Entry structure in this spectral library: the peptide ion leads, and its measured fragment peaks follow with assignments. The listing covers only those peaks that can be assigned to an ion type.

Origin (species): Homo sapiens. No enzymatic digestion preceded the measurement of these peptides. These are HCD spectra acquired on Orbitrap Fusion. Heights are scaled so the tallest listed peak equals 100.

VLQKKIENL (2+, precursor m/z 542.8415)
m/z 84.044 (14) imm(E-H2O)
m/z 84.081 (31) imm(K-NH3)
m/z 86.096 (100) imm(L/I)
m/z 101.071 (22) imm(Q)
m/z 102.055 (4) imm(E)
m/z 132.102 (9) y1
m/z 185.165 (76) a2
m/z 213.160 (27) b2
m/z 229.119 (10) y2-NH3
m/z 242.150 (9) int(LQ)
m/z 244.094 (3) int(EN)
m/z 246.145 (11) y2
m/z 257.161 (5) int(QK)
m/z 257.198 (8) int(KK)
m/z 341.219 (7) b3
m/z 370.281 (4) int(KKI)
m/z 427.759 (16) y7-H2O 2+
m/z 428.253 (15) y7-NH3 2+
m/z 436.764 (11) y7 2+
m/z 477.294 (6) b8 2+
m/z 493.306 (26) y8 2+
m/z 498.340 (4) int(LQKK)
m/z 499.325 (4) int(KKIE)
m/z 534.328 (9) prec-NH3 2+
m/z 597.410 (5) b5
m/z 616.367 (15) y5
m/z 710.493 (7) b6
m/z 727.435 (9) y6-NH3
m/z 744.462 (29) y6
m/z 839.534 (14) b7
m/z 854.510 (15) y7-H2O
m/z 855.495 (30) y7-NH3
m/z 872.519 (35) y7
m/z 985.605 (6) y8
Certainty: 99%

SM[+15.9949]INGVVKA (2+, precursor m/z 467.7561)
m/z 84.081 (69) imm(K-NH3)
m/z 86.096 (34) imm(L/I)
m/z 87.055 (4) imm(N)
m/z 90.055 (4) y1
m/z 171.076 (24) b2-CH4SO
m/z 201.123 (11) y2-NH3
m/z 217.064 (5) b2-H2O
m/z 218.150 (74) y2
m/z 235.075 (97) b2
m/z 256.166 (6) int(GVV)
m/z 271.140 (34) int(NGV)
m/z 284.160 (7) b3-CH4SO
m/z 285.156 (19) int(ING)
m/z 317.219 (27) y3
m/z 348.158 (13) b3
m/z 370.208 (12) int(NGVV)
m/z 384.224 (11) int(INGV)
m/z 416.286 (4) y4
m/z 423.231 (11) b8 2+
m/z 435.756 (35) prec-CH4SO 2+
m/z 458.750 (12) prec-H2O 2+
m/z 459.244 (18) prec-NH3 2+
m/z 462.199 (5) b4
m/z 473.307 (16) y5
m/z 554.294 (6) b6-CH4SO
m/z 587.351 (47) y6
m/z 601.265 (5) b6-NH3
m/z 618.290 (7) b6
m/z 653.362 (8) b7-CH4SO
m/z 689.363 (5) a7
m/z 699.349 (5) b7-H2O
m/z 700.333 (5) b7-NH3
m/z 700.434 (100) y7
m/z 717.358 (33) b7
Certainty: 99%

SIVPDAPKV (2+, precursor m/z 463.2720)
m/z 84.081 (5) imm(K-NH3)
m/z 86.096 (23) imm(L/I)
m/z 118.086 (4) y1
m/z 141.102 (2) int(AP-CO)
m/z 169.097 (2) int(AP)
m/z 169.133 (1) int(VP-CO)
m/z 173.128 (93) a2
m/z 185.092 (3) int(PD-CO)
m/z 197.128 (1) int(VP)
m/z 201.123 (71) b2
m/z 213.087 (9) int(PD)
m/z 226.155 (28) int(PK)
m/z 229.155 (2) y2-NH3
m/z 246.181 (8) y2
m/z 284.124 (7) int(PDA)
m/z 297.192 (3) int(APK)
m/z 300.192 (27) b3
m/z 312.155 (1) int(VPD)
m/z 313.679 (17) y6 2+
m/z 325.224 (1) y3-H2O
m/z 343.234 (25) y3
m/z 363.213 (17) y7 2+
m/z 381.177 (2) int(PDAP)
m/z 383.192 (1) int(VPDA)
m/z 414.271 (9) y4
m/z 509.271 (3) int(PDAPK)
m/z 529.297 (6) y5
m/z 608.340 (4) y6-H2O
m/z 626.350 (100) y6
m/z 725.418 (45) y7
Certainty: 99%

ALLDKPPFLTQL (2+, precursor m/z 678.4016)
m/z 120.080 (64) imm(F)
m/z 157.133 (100) a2
m/z 185.128 (71) b2
m/z 242.149 (29) y2-H2O
m/z 243.133 (34) y2-NH3
m/z 260.160 (26) y2
m/z 298.213 (25) b3
m/z 342.181 (26) int(PPF)
m/z 361.207 (20) y3
m/z 541.334 (22) b5
m/z 586.338 (25) y10 2+
m/z 612.851 (31) b11 2+
m/z 669.394 (21) prec-H2O 2+
m/z 669.891 (27) prec-NH3 2+
m/z 815.465 (82) y7
m/z 995.592 (52) b9
m/z 1058.588 (34) y9
m/z 1096.636 (30) b10
m/z 1171.672 (39) y10
Certainty: 99%

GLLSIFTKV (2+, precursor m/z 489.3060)
m/z 84.081 (11) imm(K-NH3)
m/z 86.096 (100) imm(L/I)
m/z 118.086 (10) y1
m/z 120.081 (11) imm(F)
m/z 143.118 (62) a2
m/z 171.113 (30) b2
m/z 173.128 (12) int(LS-CO)
m/z 201.124 (13) int(LS)
m/z 212.139 (4) int(TK-H2O)
m/z 221.129 (2) int(FT-CO)
m/z 229.155 (3) y2-NH3
m/z 230.150 (18) int(TK)
m/z 231.113 (2) int(FT-H2O)
m/z 246.181 (20) y2
m/z 249.124 (5) int(FT)
m/z 284.197 (14) b3
m/z 296.197 (4) int(LLS-H2O)
m/z 314.208 (2) int(LLS)
m/z 347.229 (12) y3
m/z 348.191 (4) int(SIF)
m/z 353.218 (7) b4-H2O
m/z 359.208 (3) int(FTK-H2O)
m/z 371.229 (6) b4
m/z 377.219 (6) int(FTK)
m/z 404.253 (14) y7 2+
m/z 421.761 (2) b8-H2O 2+
m/z 430.766 (12) b8 2+
m/z 449.240 (4) int(SIFT)
m/z 456.319 (2) a5
m/z 466.302 (8) b5-H2O
m/z 476.287 (1) y4-H2O
m/z 480.300 (8) prec-H2O 2+
m/z 484.314 (5) b5
m/z 494.298 (24) y4
m/z 607.382 (14) y5
m/z 631.382 (3) b6
m/z 676.405 (2) y6-H2O
m/z 694.413 (47) y6
m/z 714.418 (4) b7-H2O
m/z 732.428 (5) b7
m/z 789.487 (2) y7-H2O
m/z 807.497 (36) y7
m/z 860.523 (11) b8
Certainty: 99%